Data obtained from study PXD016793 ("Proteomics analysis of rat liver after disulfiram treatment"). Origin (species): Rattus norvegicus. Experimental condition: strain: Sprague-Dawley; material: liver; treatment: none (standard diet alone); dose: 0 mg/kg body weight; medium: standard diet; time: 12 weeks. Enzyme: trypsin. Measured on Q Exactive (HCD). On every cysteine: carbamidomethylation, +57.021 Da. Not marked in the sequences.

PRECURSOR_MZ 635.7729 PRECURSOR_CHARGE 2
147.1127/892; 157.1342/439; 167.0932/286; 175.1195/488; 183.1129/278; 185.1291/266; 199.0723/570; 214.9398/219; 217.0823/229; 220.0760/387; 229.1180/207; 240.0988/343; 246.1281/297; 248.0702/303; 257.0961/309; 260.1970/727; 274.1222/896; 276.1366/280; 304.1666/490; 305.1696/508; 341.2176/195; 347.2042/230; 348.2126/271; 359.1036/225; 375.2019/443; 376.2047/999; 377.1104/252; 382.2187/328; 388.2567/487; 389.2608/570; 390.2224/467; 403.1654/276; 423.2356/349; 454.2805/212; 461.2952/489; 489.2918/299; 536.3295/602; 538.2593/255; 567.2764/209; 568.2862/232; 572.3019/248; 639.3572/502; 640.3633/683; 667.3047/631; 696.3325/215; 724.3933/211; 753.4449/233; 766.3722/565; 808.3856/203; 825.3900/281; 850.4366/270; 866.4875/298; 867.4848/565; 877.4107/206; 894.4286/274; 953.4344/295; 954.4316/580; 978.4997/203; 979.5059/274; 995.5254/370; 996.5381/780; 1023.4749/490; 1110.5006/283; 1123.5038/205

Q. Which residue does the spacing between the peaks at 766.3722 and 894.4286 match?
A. The step is 128.0564; glutamine (Q) has residue mass 128.0586 and matches it.

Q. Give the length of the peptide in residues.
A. A total of 10 residues.

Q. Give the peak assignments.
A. y1 at 175.12 | a2 at 220.08 | b2 at 248.07 | b3-H2O at 359.10 | b3 at 377.11 | y3 at 423.24 | y4 at 538.26 | y5 at 667.30 | y6 at 766.37 | y7-NH3 at 877.41 | y7 at 894.43 | y8 at 1023.47 | y9 at 1110.50

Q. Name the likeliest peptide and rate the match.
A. CSEQVEDFTR
Confidence in the match: very strong
Competing matches: none

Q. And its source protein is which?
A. C-x(9)-C motif containing 1 (Cmc1, D3ZTN2), residues 138 to 147.

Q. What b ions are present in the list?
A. b2 and b3.

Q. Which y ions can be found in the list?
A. y1, y3, y4, y5, y6, y7, y8 and y9.